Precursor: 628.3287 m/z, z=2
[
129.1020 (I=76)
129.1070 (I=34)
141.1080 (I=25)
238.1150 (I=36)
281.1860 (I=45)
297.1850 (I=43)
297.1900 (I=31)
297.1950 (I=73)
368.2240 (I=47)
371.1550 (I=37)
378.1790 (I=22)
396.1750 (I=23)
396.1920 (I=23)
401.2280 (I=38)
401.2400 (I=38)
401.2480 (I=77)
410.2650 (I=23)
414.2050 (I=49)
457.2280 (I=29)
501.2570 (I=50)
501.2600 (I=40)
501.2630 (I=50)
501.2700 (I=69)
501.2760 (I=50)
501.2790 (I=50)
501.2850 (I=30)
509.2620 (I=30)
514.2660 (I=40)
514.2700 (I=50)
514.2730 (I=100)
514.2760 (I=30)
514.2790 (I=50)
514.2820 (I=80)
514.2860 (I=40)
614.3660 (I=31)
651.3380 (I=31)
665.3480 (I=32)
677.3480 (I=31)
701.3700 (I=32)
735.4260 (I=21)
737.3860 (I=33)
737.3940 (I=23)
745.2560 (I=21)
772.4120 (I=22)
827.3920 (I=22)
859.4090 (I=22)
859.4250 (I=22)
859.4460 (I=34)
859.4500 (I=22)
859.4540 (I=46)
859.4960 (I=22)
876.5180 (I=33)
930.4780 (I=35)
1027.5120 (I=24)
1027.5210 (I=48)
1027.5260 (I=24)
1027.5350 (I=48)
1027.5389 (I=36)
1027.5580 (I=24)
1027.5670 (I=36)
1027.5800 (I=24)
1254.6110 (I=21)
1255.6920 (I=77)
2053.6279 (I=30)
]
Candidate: DLPASASLPAKAD
Match probability: 90%
Molecular formula: C54H90N14O20 | Calculated monoisotopic mass: 1254.6456 Da | Share of listed intensity explained: 14% | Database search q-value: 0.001 | Source protein: Amino acid transporter heavy chain SLC3A2 (SLC3A2, P08195) | Taxon: Homo sapiens
Assignments: y10-NH3^2 = 457.2280 | y5 = 501.2700 | y11^2 = 514.2760 | y6 = 614.3660 | y7 = 701.3700 | b8-H2O = 737.3860 | y8 = 772.4120 | y9 = 859.4500 | y10 = 930.4780 | y11 = 1027.5389

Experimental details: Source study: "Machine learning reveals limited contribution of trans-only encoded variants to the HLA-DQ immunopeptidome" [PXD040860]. Source organism: Homo sapiens. Experimental condition: run type: fraction series; strain: IHW09043; material: HLA-homozygous B lymphoblastoid cells; medium: RPMI with 15% fetal bovine serum and sodium pyruvate; extract: HLA-DQ-bound peptides (SPVL3 antibody affinity eluate); fraction: RP-HPLC fraction 17. Protease: none. Acquisition was done on TripleTOF 5600.